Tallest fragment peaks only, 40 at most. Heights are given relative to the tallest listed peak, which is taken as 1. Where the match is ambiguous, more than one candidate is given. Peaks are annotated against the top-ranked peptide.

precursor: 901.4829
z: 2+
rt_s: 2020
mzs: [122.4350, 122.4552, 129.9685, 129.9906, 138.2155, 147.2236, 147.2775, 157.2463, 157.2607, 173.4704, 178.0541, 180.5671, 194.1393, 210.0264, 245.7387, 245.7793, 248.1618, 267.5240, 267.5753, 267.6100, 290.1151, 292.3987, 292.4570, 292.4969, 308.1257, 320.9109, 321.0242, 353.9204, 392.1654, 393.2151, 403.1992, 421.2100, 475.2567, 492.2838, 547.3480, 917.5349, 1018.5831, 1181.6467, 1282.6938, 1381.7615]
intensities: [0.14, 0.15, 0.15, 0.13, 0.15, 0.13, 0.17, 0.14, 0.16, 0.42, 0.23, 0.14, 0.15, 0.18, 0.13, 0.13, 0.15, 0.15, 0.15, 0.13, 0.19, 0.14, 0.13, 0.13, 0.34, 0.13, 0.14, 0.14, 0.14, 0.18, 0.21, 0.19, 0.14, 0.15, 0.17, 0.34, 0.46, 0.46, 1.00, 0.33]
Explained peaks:
y2	248.1618
b3-H2O	290.1151
b3	308.1257
a4	393.2151
b4-H2O	403.1992
b4	421.2100
y5	547.3480
y9	917.5349
y10	1018.5831
y11	1181.6467
y12	1282.6938
y13	1381.7615
First choice: YGSLVTYTGELASLVTK, secure
Chemical formula: C82H132N18O27
Error: +0.2 ppm
Bonds covered: 8 of 16
Protein match: phospholipase D (pld_1, Q1Q2C3)
Location: 297-313
Order taken from the database: Y1-S3, G9-A12, S13-V15, T16-K17

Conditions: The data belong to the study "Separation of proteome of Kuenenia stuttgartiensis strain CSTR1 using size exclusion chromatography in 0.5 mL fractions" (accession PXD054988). The analysed material came from Candidatus Kuenenia stuttgartensis. enzyme=trypsin. Peptides were fragmented with HCD and the spectra were recorded on Orbitrap Fusion.